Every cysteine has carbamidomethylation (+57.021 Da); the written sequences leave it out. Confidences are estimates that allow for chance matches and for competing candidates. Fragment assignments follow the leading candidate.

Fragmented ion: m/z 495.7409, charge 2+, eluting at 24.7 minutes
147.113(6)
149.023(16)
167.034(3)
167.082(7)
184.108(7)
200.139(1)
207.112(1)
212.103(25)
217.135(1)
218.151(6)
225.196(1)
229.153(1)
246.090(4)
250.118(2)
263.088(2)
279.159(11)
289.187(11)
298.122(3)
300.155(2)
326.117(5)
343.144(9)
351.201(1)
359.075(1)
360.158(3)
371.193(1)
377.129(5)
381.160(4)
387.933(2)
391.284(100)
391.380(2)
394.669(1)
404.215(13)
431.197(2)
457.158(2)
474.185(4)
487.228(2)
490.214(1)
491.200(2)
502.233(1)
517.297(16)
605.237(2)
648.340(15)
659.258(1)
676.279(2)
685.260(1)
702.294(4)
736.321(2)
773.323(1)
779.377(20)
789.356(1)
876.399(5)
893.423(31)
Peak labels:
147.113 → y1+
184.108 → a2+
200.139 → y2-H2O+
212.103 → b2+
218.151 → y2+
246.090 → NM internal
263.088 → MM internal
289.187 → y3+
300.155 → IDA internal
326.117 → b3-NH3+
343.144 → b3+
360.158 → MID internal
371.193 → IDAA internal
377.129 → NMM internal
404.215 → y4+
431.197 → MIDA internal
457.158 → b4-NH3+
474.185 → b4+
487.228 → precursor-NH3++
490.214 → NMMI internal
491.200 → MMID internal
517.297 → y5+
648.340 → y6+
702.294 → b6+
779.377 → y7+
876.399 → y8-NH3+
893.423 → y8+
Suggested sequence: PNMMIDAAK
Confidence in the match: confident
Mods: none | Elemental formula: C41H71N11O13S2 | Calculated mass: 989.4674 Da | Intensity explained: 55% | Bond coverage: 8 of 8 | Protein: Protein diaphanous homolog 1 (DIAPH1, O60610) | Location: 253-261 | Observed mass: 989.467 Da | Residues whose order the peaks leave open: none

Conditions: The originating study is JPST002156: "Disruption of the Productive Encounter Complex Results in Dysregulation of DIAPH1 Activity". Sample source (organism): Homo sapiens. Cross-linking mass spectrometry was used with NMR to locate the disordered basic RRKR motif of the DIAPH1 autoinhibitory domain (DAD) when bound to the N-terminal inhibitory domain (DID). Recombinant DID and DAD were mixed equimolar with excess cross-linker, separated by SDS-PAGE, and in-gel digested to identify cross-linked peptides. Sample details: material: recombinant DIAPH1 DID-DAD protein complex; treatment: cross-linker BS3 (bis(sulfosuccinimidyl)suberate); extract: SDS-PAGE band, in-gel trypsin digest. For digestion, trypsin was used. The instrument in this experiment was LTQ Orbitrap Velos; ions were fragmented by HCD.